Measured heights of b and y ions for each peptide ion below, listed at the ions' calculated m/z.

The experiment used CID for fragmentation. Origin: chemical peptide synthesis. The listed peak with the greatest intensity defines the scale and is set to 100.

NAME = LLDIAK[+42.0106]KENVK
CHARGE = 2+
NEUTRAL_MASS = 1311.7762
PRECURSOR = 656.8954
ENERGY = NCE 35
mz	Relative (%)	ion
227.175	11	b2
246.181	3	y2
342.202	60	b3
360.224	14	y3
394.237	4	y6^2
412.766	21	b7^2
429.756	10	y7^2
455.286	11	b4
477.287	3	b8^2
486.298	46	y8^2
489.267	18	y4
526.324	19	b5
534.308	6	b9^2
543.811	100	y9^2
583.843	9	b10^2
600.353	41	y10^2
617.362	2	y5
787.467	69	y6
824.524	14	b7
858.504	92	y7
953.567	21	b8
971.588	27	y8
1067.609	9	b9
1086.615	46	y9
1166.678	30	b10
1199.699	2	y10

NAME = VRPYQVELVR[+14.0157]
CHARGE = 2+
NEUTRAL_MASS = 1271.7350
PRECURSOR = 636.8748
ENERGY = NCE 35
mz	Relative (%)	ion
189.135	7	y1
256.177	14	b2
288.203	1	y2
401.287	11	y3
436.735	3	b7^2
493.277	5	b8^2
509.290	16	y8^2
516.293	1	b4
530.330	6	y4
542.811	2	b9^2
587.341	3	y9^2
629.398	12	y5
644.352	2	b5
743.420	3	b6
757.457	8	y6
872.462	21	b7
920.520	4	y7
985.547	14	b8
1017.573	100	y8
1084.615	32	b9

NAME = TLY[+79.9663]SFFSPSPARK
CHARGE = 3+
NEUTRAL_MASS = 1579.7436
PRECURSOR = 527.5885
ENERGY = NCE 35
mz	Relative (%)	ion
187.629	19	y3^2
215.139	9	b2
236.156	2	y4^2
279.672	1	y5^2
328.198	18	y6^2
371.714	13	y7^2
374.251	1	y3
445.248	3	y8^2
458.169	3	b3
471.304	20	y4
518.782	6	y9^2
545.201	1	b4
558.336	7	y5
562.298	9	y10^2
655.389	25	y6
683.813	100	y11^2
692.269	5	b5
740.355	9	y12^2
742.421	6	y7
839.338	7	b6
926.370	3	b7

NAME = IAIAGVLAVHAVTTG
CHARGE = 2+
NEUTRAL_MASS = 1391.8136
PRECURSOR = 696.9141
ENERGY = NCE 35
mz	Relative (%)	ion
278.135	23	y3
298.213	6	b3
369.250	2	b4
426.271	1	b5
448.240	1	y5
473.298	3	b10^2
508.816	14	b11^2
525.340	7	b6
558.350	13	b12^2
585.299	10	y6
604.854	12	y13^2
608.874	40	b13^2
638.424	9	b7
640.372	3	y14^2
659.398	36	b14^2
684.367	8	y7
709.461	5	b8
755.405	11	y8
808.529	7	b9
868.489	8	y9
945.588	4	b10
967.557	2	y10
1016.625	7	b11
1024.579	5	y11
1095.616	3	y12
1115.693	100	b12
1216.741	13	b13

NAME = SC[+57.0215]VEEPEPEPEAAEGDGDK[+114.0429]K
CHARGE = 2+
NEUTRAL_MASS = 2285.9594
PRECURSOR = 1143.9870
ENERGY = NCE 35
mz	Relative (%)	ion
347.138	3	b3
389.251	19	y2
476.181	5	b4
561.299	21	y4
567.257	2	y10^2
605.224	21	b5
615.784	5	y11^2
676.326	5	y5
702.276	3	b6
728.831	17	y13^2
733.348	20	y6
831.319	21	b7
841.879	59	y15^2
862.390	14	y7
906.400	1	y16^2
928.372	2	b8
933.427	20	y8
970.921	5	y17^2
1004.464	31	y9
1020.456	21	y18^2
1057.414	33	b9
1070.934	6	b19^2
1133.507	2	y10
1230.560	72	y11
1283.510	16	b11
1354.547	11	b12
1359.602	2	y12
1425.584	6	b13
1456.655	100	y13
1554.626	18	b14
1585.698	6	y14
1611.648	4	b15
1682.750	96	y15
1726.675	19	b16
1811.793	7	y16
1898.723	28	b18
1940.836	5	y17

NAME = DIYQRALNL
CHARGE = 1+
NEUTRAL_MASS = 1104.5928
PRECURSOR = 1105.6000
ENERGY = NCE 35
mz	Relative (%)	ion
520.240	1	b4
586.367	1	y5
676.341	10	b5
714.426	2	y6
747.378	2	b6
860.462	8	b7
877.489	15	y7
974.505	19	b8
990.573	100	y8

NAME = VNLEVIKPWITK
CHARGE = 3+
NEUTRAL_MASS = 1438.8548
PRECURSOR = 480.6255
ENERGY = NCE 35
mz	Relative (%)	ion
214.119	9	b2
322.692	1	y5^2
327.203	2	b3
386.739	5	y6^2
443.281	12	y7^2
456.245	1	b4
492.816	17	y8^2
557.337	22	y9^2
613.879	100	y10^2
644.377	7	y5
668.398	1	b6
670.900	63	y11^2
772.472	2	y6

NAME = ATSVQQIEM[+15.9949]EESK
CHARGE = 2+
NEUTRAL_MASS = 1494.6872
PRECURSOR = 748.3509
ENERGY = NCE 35
mz	Relative (%)	ion
234.145	12	y2
260.124	2	b3
359.193	9	b4
363.187	8	y3
441.200	2	y7^2
487.251	11	b5
492.230	19	y4
505.229	1	y8^2
569.258	26	y9^2
615.310	13	b6
618.792	10	y10^2
639.265	37	y5
662.308	51	y11^2
712.832	12	y12^2
728.394	28	b7
768.308	100	y6
857.436	10	b8
881.392	63	y7
1004.472	10	b9
1009.451	74	y8
1133.514	9	b10
1137.509	69	y9
1236.578	7	y10
1262.557	21	b11
1323.610	9	y11
1349.589	6	b12

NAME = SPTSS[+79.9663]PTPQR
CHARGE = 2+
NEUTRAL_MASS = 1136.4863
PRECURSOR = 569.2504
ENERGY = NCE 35
mz	Relative (%)	ion
175.119	6	y1
185.092	5	b2
286.140	5	b3
299.669	4	y5^2
303.178	2	y2
373.172	10	b4
383.168	2	y6^2
400.230	72	y3
477.208	44	y8^2
501.278	12	y4
525.734	27	y9^2
540.170	14	b5
598.331	100	y5
738.271	12	b7
765.329	21	y6
835.323	1	b8
852.361	24	y7
953.409	15	y8
963.382	8	b9
1050.462	2	y9

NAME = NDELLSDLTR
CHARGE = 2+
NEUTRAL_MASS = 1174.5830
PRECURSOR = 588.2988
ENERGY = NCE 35
mz	Relative (%)	ion
175.119	4	y1
230.077	21	b2
276.167	12	y2
359.120	38	b3
389.251	30	y3
409.243	2	y7^2
472.204	56	b4
473.764	3	y8^2
504.278	26	y4
531.277	5	y9^2
591.310	1	y5
672.320	10	b6
704.394	100	y6
787.347	5	b7
817.478	40	y7
900.431	6	b8
946.520	20	y8
1001.479	6	b9

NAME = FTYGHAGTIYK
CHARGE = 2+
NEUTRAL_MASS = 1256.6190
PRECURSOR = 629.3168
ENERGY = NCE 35
mz	Relative (%)	ion
249.123	6	b2
310.176	13	y2
395.216	17	y7^2
423.260	8	y3
469.208	3	b4
505.259	100	y9^2
524.308	3	y4
556.264	33	b10^2
581.329	23	y5
606.267	14	b5
652.366	31	y6
677.304	15	b6
734.326	3	b7
789.425	23	y7
835.373	4	b8
846.447	46	y8
948.457	20	b9
1009.510	46	y9
1110.558	2	y10
1111.521	21	b10